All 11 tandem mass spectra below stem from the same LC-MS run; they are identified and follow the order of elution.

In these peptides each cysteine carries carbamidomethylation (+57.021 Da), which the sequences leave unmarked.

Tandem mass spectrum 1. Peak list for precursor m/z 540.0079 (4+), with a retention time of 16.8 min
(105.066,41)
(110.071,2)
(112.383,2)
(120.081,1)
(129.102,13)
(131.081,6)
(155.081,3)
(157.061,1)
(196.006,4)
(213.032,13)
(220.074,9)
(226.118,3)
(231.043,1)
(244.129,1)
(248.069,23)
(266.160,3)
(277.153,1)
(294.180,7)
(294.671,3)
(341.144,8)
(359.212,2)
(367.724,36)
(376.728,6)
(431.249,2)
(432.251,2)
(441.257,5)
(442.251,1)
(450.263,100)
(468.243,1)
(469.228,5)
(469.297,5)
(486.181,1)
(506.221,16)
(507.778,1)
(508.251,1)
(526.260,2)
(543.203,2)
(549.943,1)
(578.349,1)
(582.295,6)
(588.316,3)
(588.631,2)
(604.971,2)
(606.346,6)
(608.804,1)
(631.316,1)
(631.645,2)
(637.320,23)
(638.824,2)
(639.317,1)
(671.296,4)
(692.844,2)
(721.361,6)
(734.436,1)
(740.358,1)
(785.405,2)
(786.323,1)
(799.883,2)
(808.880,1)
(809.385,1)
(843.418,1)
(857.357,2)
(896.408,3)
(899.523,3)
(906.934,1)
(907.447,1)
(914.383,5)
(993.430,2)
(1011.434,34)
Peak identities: 110.071 [imm H], 120.081 [imm F], 155.081 [PG internal], 220.074 [a(2)], 226.118 [PGA internal], 244.129 [DK internal], 248.069 [b(2)], 266.160 [KH internal], 277.153 [y(2)-NH3], 294.180 [y(2)], 341.144 [PGAD internal], 441.257 [y(7)-H2O^2], 450.263 [y(7)^2], 486.181 [PASDD internal], 507.778 [y(8)^2], 526.260 [PGADKG internal], 604.971 [y(17)^3], 606.346 [PRSKH internal], 608.804 [y(10)^2], 637.320 [y(18)^3], 692.844 [y(12)^2], 721.361 [y(13)^2], 734.436 [PRSKHK internal], 785.405 [y(14)^2], 899.523 [y(7)]
Matches:
* SCPGADKGPASDDPRSKHKF [probable]
Modified residues: only the fixed ones
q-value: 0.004
Organism: Homo sapiens
Observed mass: 2156.002 Da

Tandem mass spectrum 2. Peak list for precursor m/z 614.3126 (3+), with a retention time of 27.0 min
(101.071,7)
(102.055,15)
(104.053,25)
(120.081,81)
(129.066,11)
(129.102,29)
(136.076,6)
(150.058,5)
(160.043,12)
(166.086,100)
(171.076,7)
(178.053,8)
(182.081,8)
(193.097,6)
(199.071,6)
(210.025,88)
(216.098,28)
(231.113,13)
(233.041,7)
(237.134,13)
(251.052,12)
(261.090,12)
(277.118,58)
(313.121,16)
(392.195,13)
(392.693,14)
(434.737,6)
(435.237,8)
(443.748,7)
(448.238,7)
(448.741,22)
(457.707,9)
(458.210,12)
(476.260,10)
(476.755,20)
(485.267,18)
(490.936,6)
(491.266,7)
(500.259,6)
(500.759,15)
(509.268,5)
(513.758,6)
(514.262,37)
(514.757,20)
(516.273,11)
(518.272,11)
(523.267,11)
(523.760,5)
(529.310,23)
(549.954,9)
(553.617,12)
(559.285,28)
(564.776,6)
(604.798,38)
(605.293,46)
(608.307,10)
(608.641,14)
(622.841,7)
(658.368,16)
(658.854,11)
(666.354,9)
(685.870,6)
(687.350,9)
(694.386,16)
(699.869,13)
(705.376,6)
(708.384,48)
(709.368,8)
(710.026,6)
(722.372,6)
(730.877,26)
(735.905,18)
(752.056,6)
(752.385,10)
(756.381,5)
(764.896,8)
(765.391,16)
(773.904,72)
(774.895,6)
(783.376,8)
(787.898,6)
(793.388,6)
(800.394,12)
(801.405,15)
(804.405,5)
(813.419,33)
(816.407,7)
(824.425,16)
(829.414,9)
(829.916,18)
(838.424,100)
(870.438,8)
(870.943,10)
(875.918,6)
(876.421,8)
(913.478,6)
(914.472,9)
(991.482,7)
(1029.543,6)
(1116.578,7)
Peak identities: 102.055 [imm E], 104.053 [imm M], 120.081 [imm F], 166.086 [y(1)], 199.071 [b(2)-NH3], 216.098 [b(2)], 277.118 [y(2)-H2O], 608.307 [precursor-H2O^3], 608.641 [precursor-NH3^3], 658.854 [b(12)^2], 699.869 [b(13)-NH3^2], 705.376 [y(12)^2], 708.384 [b(13)^2], 764.896 [b(14)-H2O^2], 765.391 [b(14)-NH3^2], 773.904 [b(14)^2], 813.419 [y(14)^2], 829.414 [b(15)-H2O^2], 829.916 [b(15)-NH3^2], 838.424 [b(15)^2], 870.438 [y(15)^2], 870.943 [y(15)^2 M+1]
Matches:
* TNSEKSKKAREGVMEF [probable]
Modified residues: none
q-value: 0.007
Organism: Homo sapiens
Observed mass: 1839.916 Da

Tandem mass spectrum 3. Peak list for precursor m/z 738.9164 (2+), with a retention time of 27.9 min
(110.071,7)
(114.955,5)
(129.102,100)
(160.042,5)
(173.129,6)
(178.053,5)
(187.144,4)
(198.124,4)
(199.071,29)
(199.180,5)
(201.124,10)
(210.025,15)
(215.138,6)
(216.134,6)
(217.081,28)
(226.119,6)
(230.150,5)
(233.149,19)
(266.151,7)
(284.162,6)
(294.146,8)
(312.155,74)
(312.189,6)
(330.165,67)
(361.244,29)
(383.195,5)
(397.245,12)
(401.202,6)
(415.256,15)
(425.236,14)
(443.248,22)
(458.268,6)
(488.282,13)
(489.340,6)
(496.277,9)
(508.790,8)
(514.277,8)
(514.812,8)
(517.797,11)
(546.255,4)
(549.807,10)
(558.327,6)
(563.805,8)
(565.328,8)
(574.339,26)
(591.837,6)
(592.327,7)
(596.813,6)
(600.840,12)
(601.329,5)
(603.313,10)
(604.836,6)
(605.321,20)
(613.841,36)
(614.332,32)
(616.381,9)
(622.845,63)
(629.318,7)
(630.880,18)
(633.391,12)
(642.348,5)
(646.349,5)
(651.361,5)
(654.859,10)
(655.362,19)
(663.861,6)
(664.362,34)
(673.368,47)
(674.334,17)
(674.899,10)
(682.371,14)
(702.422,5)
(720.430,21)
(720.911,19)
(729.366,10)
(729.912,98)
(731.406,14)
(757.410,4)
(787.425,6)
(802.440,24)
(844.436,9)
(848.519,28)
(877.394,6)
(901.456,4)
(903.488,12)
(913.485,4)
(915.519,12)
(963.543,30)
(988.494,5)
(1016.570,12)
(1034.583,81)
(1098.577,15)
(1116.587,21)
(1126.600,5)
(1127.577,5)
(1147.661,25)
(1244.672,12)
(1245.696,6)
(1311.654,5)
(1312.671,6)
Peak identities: 173.129 [SL-CO internal], 198.124 [KS-H2O internal], 199.071 [b(2)-H2O], 201.124 [SL internal], 215.138 [y(2)-H2O], 216.134 [KS internal], 217.081 [b(2)], 230.150 [KT internal], 233.149 [y(2)], 312.155 [b(3)-H2O], 330.165 [b(3)], 361.244 [y(3)], 415.256 [a(4)], 425.236 [b(4)-H2O], 443.248 [b(4)], 489.340 [y(4)], 496.277 [b(5)-H2O], 508.790 [y(10)-H2O^2], 517.797 [y(10)^2], 565.328 [y(11)-H2O^2], 574.339 [y(11)^2], 613.841 [b(12)-H2O^2], 614.332 [b(12)-NH3^2], 622.845 [b(12)^2], 629.318 [b(6)], 630.880 [y(12)^2], 633.391 [y(6)], 664.362 [b(13)-H2O^2], 673.368 [b(13)^2], 702.422 [y(7)-H2O], 720.430 [y(7)], 729.912 [precursor-H2O^2], 757.410 [b(7)], 844.436 [b(8)], 848.519 [y(8)], 901.456 [b(9)], 963.543 [y(9)], 988.494 [b(10)], 1016.570 [y(10)-H2O], 1034.583 [y(10)], 1098.577 [b(11)-H2O], 1116.587 [b(11)], 1147.661 [y(11)], 1244.672 [b(12)]
Matches:
* ESLIADKSGSKKTL [secure]
Modified residues: none
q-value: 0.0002
Observed mass: 1475.818 Da

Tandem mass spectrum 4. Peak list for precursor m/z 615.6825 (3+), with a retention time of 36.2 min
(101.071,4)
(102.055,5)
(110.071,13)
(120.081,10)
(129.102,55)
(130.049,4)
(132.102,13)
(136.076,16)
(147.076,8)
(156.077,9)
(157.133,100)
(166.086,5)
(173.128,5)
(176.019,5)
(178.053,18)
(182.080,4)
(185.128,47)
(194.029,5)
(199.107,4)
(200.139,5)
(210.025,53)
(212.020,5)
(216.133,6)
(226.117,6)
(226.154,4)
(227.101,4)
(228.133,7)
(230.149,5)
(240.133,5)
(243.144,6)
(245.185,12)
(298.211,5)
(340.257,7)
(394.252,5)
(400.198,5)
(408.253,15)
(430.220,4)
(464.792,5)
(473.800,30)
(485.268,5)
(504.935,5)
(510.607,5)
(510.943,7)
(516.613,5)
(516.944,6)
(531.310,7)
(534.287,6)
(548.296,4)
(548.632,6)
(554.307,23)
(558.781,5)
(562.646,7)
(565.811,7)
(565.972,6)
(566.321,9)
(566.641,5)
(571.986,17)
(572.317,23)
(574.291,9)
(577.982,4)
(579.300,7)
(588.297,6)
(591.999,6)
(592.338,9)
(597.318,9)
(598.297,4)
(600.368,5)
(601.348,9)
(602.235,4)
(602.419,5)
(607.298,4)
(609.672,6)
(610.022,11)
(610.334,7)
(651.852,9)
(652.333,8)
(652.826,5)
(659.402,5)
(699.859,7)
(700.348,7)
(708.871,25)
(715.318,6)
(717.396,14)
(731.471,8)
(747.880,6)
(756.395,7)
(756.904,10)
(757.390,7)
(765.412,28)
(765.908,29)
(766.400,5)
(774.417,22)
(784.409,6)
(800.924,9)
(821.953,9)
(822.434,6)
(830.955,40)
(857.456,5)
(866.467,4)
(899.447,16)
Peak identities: 102.055 [imm E], 132.102 [y(1)], 157.133 [a(2)], 185.128 [b(2)], 200.139 [LN-CO internal], 216.133 [SK internal], 228.133 [LN internal], 230.149 [KT internal], 243.144 [NK internal], 245.185 [y(2)], 298.211 [b(3)], 464.792 [y(8)-H2O^2], 473.800 [y(8)^2], 485.268 [LNKE internal], 516.613 [y(13)^3], 516.944 [y(13)^3 M+1], 531.310 [y(9)^2], 554.307 [y(14)^3], 591.999 [y(15)^3], 592.338 [y(15)^3 M+1], 602.419 [y(5)], 609.672 [precursor-H2O^3], 708.871 [y(12)-NH3^2], 717.396 [y(12)^2], 731.471 [y(6)], 765.412 [y(13)-H2O^2], 765.908 [y(13)-NH3^2], 766.400 [b(7)-H2O], 774.417 [y(13)^2], 784.409 [b(7)], 800.924 [b(14)^2], 821.953 [y(14)-H2O^2], 822.434 [y(14)-NH3^2], 830.955 [y(14)^2], 857.456 [b(15)^2], 899.447 [b(8)]
Matches:
* AILNKEDDSKEKTKIL [secure]
Modified residues: none
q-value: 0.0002
Organism: Homo sapiens
Observed mass: 1844.026 Da

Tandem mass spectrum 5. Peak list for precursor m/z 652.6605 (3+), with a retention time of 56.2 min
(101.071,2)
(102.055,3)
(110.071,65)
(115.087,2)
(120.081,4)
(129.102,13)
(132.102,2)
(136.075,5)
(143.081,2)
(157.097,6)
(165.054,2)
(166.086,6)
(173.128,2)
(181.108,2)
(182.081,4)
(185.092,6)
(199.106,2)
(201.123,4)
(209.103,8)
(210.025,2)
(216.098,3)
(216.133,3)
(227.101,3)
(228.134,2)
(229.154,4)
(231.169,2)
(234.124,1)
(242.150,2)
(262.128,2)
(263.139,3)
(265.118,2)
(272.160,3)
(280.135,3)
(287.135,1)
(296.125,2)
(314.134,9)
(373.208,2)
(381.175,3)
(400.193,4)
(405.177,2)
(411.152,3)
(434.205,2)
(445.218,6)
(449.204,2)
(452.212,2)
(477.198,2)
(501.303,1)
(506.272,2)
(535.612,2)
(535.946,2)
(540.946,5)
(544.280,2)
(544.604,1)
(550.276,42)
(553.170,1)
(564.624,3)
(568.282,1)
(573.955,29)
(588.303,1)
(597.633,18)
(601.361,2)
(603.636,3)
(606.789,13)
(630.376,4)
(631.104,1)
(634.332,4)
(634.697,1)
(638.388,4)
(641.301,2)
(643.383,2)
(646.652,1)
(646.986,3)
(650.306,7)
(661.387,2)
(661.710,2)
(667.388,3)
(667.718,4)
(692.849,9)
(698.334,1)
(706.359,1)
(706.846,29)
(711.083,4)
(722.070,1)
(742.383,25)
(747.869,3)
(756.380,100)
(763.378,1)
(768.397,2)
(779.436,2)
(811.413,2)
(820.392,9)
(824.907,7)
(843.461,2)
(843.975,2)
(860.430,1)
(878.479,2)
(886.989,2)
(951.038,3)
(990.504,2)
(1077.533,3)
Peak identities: 101.071 [imm Q], 102.055 [imm E], 110.071 [imm H], 115.087 [AA-CO internal], 120.081 [imm F], 143.081 [AA internal], 166.086 [y(1)], 173.128 [SL-CO internal], 181.108 [HA-CO internal], 201.123 [SL internal], 209.103 [HA internal], 400.193 [b(4)], 445.218 [y(4)], 606.789 [b(11)^2], 641.301 [b(12)-H2O^2], 646.652 [precursor-H2O^3], 646.986 [precursor-NH3^3], 650.306 [b(12)^2], 698.334 [b(13)-NH3^2], 706.846 [b(13)^2], 747.869 [b(14)-NH3^2], 756.380 [b(14)^2], 824.907 [b(15)^2], 860.430 [b(16)^2]
Matches:
* RGGEIREQNGDSLVHAAF [probable]
Modified residues: none
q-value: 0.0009
Organism: Homo sapiens
Observed mass: 1954.960 Da

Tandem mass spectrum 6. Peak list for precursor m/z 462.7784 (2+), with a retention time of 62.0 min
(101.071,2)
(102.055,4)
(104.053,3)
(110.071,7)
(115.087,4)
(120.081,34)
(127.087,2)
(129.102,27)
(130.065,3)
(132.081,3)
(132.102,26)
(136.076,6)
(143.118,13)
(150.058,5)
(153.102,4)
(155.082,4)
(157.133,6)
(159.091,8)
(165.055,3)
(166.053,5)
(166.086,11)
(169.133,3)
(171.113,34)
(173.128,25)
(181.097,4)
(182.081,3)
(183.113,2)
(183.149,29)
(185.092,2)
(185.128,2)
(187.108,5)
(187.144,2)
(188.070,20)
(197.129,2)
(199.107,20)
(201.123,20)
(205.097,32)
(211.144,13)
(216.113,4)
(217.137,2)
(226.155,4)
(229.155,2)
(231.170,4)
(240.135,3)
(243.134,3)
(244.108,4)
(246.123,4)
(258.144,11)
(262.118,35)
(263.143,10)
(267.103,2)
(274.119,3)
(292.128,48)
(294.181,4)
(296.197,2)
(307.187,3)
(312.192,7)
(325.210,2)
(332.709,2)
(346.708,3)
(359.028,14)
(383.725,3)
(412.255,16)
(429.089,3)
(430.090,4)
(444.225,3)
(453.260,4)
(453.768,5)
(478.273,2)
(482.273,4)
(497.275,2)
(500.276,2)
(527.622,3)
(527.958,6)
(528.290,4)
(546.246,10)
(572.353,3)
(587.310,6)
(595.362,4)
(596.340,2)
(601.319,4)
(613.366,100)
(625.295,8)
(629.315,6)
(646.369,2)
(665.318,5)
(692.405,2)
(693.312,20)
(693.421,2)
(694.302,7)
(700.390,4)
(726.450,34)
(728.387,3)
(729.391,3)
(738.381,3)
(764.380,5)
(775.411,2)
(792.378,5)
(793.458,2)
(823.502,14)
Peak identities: 102.055 [imm E], 132.102 [y(1)], 171.113 [a(2)], 181.097 [b(2)-H2O], 199.107 [b(2)], 231.170 [y(2)], 294.181 [b(3)-H2O], 307.187 [y(5)^2], 312.192 [b(3)], 412.255 [y(7)^2], 482.273 [PREV internal], 596.340 [y(5)-NH3], 613.366 [y(5)], 692.405 [PLPREV internal], 726.450 [y(6)], 793.458 [b(7)], 823.502 [y(7)]
Matches:
* TPLPREVL [secure]
Modified residues: none
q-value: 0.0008
Organism: Homo sapiens
Observed mass: 923.542 Da

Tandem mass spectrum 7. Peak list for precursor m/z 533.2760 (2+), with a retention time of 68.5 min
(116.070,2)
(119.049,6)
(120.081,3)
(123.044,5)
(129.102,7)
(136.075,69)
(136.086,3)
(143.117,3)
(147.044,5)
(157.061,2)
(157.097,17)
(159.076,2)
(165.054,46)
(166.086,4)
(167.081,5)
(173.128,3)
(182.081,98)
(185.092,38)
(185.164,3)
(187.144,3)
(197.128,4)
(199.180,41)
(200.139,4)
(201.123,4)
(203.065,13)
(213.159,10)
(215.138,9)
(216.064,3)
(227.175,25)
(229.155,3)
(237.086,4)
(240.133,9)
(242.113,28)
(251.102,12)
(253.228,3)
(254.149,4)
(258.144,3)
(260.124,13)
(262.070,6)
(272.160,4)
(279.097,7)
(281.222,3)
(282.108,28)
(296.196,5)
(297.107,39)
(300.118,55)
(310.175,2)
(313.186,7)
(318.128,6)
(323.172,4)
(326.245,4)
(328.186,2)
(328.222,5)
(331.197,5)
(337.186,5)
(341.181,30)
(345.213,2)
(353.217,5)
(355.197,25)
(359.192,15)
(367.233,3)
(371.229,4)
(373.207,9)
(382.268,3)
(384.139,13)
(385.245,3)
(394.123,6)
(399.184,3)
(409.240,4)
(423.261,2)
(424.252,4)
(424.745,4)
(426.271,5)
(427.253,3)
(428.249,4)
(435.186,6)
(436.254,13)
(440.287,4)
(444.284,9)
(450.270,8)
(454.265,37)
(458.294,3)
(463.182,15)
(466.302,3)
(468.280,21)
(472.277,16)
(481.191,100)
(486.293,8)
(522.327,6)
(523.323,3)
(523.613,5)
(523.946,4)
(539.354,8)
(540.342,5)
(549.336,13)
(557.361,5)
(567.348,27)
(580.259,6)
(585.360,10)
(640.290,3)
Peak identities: 136.075 [imm Y], 157.097 [PS-CO internal], 159.076 [TG internal], 167.081 [PS-H2O internal], 173.128 [TV-CO internal], 182.081 [y(1)], 185.092 [PS internal], 187.144 [LT-CO internal], 197.128 [VP internal], 199.180 [a(2)], 201.123 [TV internal], 203.065 [SD internal], 215.138 [LT internal], 227.175 [b(2)], 240.133 [GTV-H2O internal], 242.113 [TGT-H2O internal], 254.149 [LTG-H2O internal], 258.144 [GTV internal], 260.124 [TGT internal], 272.160 [LTG internal], 279.097 [y(2)-H2O], 282.108 [PSD-H2O internal], 297.107 [y(2)], 300.118 [PSD internal], 328.222 [b(3)], 355.197 [GTVP internal], 359.192 [TGTV internal], 367.233 [b(4)-H2O], 373.207 [LTGT internal], 384.139 [y(3)], 385.245 [b(4)], 399.184 [VPSD internal], 458.294 [a(5)], 463.182 [y(4)-H2O], 468.280 [b(5)-H2O], 481.191 [y(4)], 486.293 [b(5)], 557.361 [a(6)], 567.348 [b(6)-H2O], 580.259 [y(5)], 585.360 [b(6)]
Matches:
* ILTGTVPSDY [secure]
Modified residues: none
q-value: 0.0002
Organism: Homo sapiens
Observed mass: 1064.537 Da

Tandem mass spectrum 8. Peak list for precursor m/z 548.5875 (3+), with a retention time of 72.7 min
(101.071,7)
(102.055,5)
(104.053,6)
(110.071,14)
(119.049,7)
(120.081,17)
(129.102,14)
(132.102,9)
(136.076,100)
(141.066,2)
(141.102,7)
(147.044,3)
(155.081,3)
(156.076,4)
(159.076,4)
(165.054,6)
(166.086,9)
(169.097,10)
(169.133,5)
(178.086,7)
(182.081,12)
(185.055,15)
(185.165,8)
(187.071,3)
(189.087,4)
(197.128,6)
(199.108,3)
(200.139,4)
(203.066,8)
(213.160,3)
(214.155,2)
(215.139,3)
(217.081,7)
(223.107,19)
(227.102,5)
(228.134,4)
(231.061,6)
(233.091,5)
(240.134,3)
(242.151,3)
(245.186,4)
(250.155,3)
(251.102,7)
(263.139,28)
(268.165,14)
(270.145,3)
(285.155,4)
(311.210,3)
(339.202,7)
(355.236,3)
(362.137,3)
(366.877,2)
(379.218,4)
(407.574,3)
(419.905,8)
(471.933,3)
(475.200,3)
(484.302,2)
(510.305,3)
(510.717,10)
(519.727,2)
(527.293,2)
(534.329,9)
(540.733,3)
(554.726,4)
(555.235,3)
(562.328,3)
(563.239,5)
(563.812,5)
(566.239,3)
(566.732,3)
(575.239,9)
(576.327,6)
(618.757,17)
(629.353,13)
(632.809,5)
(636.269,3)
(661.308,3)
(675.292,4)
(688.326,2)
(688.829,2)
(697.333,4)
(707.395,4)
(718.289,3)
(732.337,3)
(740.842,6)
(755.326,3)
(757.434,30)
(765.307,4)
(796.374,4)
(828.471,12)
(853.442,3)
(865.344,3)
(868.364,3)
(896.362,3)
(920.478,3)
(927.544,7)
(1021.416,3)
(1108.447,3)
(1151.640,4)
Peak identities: 101.071 [imm Q], 102.055 [imm E], 110.071 [imm H], 132.102 [y(1)], 136.076 [imm Y], 223.107 [a(2)], 233.091 [b(2)-H2O], 245.186 [y(2)], 251.102 [b(2)], 355.236 [y(3)-H2O], 362.137 [b(3)-H2O], 510.305 [y(4)], 632.809 [y(11)^2], 636.269 [b(11)^2], 688.326 [y(12)-H2O^2], 688.829 [y(12)-NH3^2], 697.333 [y(12)^2], 732.337 [y(13)-NH3^2], 740.842 [y(13)^2], 920.478 [y(7)]
Matches:
* YSEADASHCIHQIL [secure]
Modified residues: only the fixed ones
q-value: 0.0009
Organism: Homo sapiens
Observed mass: 1642.741 Da

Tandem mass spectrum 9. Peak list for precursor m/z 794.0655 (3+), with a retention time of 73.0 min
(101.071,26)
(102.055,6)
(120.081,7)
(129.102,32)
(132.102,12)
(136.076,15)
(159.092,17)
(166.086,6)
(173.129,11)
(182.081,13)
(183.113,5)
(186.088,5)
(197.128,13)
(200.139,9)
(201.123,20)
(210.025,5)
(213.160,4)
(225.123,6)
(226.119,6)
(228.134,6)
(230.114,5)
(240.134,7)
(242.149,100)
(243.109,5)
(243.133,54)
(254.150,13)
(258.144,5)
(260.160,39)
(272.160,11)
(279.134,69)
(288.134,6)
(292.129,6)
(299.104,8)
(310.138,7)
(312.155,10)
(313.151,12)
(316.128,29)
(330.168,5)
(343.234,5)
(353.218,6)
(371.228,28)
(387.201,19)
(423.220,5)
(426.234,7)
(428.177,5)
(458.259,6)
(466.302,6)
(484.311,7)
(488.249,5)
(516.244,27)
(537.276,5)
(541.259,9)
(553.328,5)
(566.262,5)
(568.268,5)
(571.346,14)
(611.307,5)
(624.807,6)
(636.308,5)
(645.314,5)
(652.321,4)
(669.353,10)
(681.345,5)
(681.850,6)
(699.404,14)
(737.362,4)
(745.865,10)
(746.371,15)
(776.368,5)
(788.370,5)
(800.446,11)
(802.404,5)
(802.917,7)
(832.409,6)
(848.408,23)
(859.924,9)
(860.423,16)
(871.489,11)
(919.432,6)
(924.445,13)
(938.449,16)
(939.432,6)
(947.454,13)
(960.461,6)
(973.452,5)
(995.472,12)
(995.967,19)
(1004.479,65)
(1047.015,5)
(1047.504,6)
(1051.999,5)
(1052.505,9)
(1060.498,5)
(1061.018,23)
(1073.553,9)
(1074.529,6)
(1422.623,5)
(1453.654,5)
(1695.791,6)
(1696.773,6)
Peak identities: 101.071 [imm Q], 102.055 [imm E], 132.102 [y(1)], 136.076 [imm Y], 173.129 [a(2)], 183.113 [b(2)-H2O], 201.123 [b(2)], 242.149 [y(2)-H2O], 243.133 [y(2)-NH3], 260.160 [y(2)], 312.155 [b(3)-H2O], 313.151 [PTN internal], 330.168 [b(3)], 353.218 [EKL-H2O internal], 371.228 [EKL internal], 426.234 [PTNI internal], 428.177 [DPTN internal], 458.259 [b(4)], 537.276 [b(10)^2], 553.328 [b(5)-H2O], 571.346 [b(5)], 636.308 [b(12)-H2O^2], 645.314 [b(12)^2], 699.404 [b(6)], 800.446 [b(7)], 848.408 [b(15)^2], 871.489 [b(8)], 938.449 [b(17)-H2O^2], 947.454 [b(17)^2], 995.472 [b(18)-H2O^2], 995.967 [b(18)-NH3^2], 1004.479 [b(18)^2], 1052.505 [b(19)-NH3^2], 1061.018 [b(19)^2], 1073.553 [b(10)], 1695.791 [b(15)]
Matches:
* ISEKLQTASDESYKDPTNIQL [secure]
Modified residues: none
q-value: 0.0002
Organism: Homo sapiens
Observed mass: 2379.175 Da

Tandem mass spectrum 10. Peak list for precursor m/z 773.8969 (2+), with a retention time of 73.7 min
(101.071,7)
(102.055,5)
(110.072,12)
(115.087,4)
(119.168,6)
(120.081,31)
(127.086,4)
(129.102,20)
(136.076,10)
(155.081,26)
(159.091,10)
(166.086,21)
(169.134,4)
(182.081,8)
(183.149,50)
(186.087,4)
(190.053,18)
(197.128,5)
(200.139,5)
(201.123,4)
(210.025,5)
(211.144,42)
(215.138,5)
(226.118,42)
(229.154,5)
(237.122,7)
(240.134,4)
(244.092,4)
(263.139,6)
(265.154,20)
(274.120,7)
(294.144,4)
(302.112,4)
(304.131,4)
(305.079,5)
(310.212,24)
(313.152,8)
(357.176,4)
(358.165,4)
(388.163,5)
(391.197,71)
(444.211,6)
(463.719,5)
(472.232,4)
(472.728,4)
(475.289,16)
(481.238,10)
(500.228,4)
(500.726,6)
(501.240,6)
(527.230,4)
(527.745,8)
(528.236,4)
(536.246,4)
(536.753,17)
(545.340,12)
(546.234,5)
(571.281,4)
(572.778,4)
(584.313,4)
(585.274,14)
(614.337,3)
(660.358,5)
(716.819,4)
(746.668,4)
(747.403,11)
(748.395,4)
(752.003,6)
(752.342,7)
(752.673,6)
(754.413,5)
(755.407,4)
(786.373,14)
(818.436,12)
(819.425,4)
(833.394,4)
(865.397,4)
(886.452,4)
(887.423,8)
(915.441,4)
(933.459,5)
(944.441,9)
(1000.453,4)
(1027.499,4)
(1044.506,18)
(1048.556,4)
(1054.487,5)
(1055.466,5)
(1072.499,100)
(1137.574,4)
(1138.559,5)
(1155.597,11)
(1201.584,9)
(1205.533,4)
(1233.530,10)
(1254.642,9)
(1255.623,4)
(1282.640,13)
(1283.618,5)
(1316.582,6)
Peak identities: 101.071 [imm Q], 102.055 [imm E], 120.081 [imm F], 166.086 [y(1)], 200.139 [a(2)], 265.154 [y(2)], 310.212 [PIV internal], 444.211 [b(8)^2], 463.719 [b(9)-H2O^2], 472.728 [b(9)^2], 475.289 [y(4)], 527.745 [b(10)-H2O^2], 528.236 [b(10)-NH3^2], 536.753 [b(10)^2], 584.313 [b(5)], 585.274 [b(11)^2], 786.373 [b(7)], 887.423 [b(8)], 944.441 [b(9)], 1044.506 [a(10)], 1054.487 [b(10)-H2O], 1055.466 [b(10)-NH3], 1072.499 [b(10)], 1254.642 [a(12)], 1282.640 [b(12)]
Matches:
* NIREASDTGQPIVF [secure]
Modified residues: none
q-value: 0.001
Organism: Homo sapiens
Observed mass: 1545.779 Da

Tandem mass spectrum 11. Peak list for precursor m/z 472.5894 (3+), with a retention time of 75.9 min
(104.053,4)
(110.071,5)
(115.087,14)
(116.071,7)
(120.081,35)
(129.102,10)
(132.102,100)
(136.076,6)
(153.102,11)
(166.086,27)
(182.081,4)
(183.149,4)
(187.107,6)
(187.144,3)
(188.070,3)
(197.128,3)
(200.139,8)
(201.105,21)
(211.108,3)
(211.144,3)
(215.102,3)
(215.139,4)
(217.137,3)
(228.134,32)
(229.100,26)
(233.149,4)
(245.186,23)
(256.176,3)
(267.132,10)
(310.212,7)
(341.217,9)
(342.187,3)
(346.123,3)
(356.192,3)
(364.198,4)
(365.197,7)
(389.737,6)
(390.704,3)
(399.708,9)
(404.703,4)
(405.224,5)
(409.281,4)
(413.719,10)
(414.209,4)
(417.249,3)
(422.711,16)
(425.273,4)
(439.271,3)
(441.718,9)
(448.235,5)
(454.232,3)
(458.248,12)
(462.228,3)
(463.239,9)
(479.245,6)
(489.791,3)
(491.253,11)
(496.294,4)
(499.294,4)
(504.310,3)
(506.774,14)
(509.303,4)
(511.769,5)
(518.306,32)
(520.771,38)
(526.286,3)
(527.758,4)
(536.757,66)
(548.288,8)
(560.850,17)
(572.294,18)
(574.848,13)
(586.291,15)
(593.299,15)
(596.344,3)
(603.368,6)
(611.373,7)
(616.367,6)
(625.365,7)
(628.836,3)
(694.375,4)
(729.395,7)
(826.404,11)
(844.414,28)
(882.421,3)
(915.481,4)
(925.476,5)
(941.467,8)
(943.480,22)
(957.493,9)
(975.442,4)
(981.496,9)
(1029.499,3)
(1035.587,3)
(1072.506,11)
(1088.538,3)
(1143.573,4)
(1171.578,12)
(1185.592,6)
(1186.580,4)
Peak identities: 104.053 [imm M], 120.081 [b(2)-NH3^2], 132.102 [y(1)], 245.186 [y(2)], 256.176 [b(2)], 342.187 [PMI internal], 346.123 [DTE internal], 356.192 [b(6)-H2O^2], 365.197 [b(6)^2], 422.711 [b(7)^2], 463.239 [b(8)-H2O^2], 499.294 [b(4)], 511.769 [b(9)-H2O^2], 520.771 [b(9)^2], 586.291 [b(10)^2], 729.395 [b(6)], 826.404 [b(7)-H2O], 844.414 [b(7)], 925.476 [b(8)-H2O], 943.480 [b(8)], 1143.573 [a(10)], 1171.578 [b(10)]
Matches:
* RVKDTEDVPMIL [secure]
Modified residues: none
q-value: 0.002
Organism: Homo sapiens
Observed mass: 1414.746 Da

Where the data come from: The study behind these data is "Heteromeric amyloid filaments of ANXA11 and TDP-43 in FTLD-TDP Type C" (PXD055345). The biological material was derived from Homo sapiens. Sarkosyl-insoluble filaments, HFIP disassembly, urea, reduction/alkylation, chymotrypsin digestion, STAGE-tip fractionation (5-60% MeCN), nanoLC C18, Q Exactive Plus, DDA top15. Recorded for this sample: material: prefrontal cortex, sarkosyl-insoluble filament extract; clinical group: FTLD-TDP type C; extract: sarkosyl-insoluble, chymotrypsin digest; fraction: 2. Digestion of the proteins employed chymotrypsin. Mass spectrometer Q Exactive Plus, fragmentation HCD.